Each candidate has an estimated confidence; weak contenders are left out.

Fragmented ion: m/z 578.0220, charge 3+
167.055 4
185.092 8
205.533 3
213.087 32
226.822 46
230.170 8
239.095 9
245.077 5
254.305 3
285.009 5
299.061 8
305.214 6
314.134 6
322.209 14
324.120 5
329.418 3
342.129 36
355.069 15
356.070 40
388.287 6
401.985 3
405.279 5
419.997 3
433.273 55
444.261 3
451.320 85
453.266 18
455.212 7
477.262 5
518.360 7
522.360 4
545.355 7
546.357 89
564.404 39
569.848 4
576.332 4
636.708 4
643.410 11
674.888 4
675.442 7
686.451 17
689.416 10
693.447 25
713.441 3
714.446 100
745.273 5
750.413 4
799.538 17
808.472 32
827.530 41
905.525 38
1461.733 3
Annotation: 185.092 [internal PD-CO]; 213.087 [internal PD]; 245.077 [internal DE]; 305.214 [tag ion]; 324.120 [internal PDE-H2O]; 342.129 [internal PDE]; 405.279 [a1+]; 433.273 [b1+]; 444.261 [y5-H2O++]; 451.320 [y1+]; 453.266 [y5++]; 455.212 [internal LPDE]; 518.360 [a2+]; 546.357 [b2+]; 564.404 [y2+]; 643.410 [b3+]; 675.442 [y3-H2O+]; 686.451 [a4+]; 693.447 [y3+]; 714.446 [b4+]; 799.538 [a5+]; 808.472 [y4+]; 827.530 [b5+]; 905.525 [y5+]
Potential peptides:
  [+304.2071]-QLPALPDELK[+304.2071]	99%
Modified residues: a TMTpro tag on the N-terminus and a TMTpro tag on K10; Elemental formula: C67[13C]14H136N14[15N]4O22; Theoretical neutral mass: 1731.0428 Da; Precursor error: +0.8 ppm; Share of listed intensity explained: 75%; Bonds covered: 9 of 9; Observed mass: 1731.044 Da; Residues whose order the peaks leave open: none

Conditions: Proteolysis was carried out with trypsin. Note that the instrument was Orbitrap Fusion Lumos.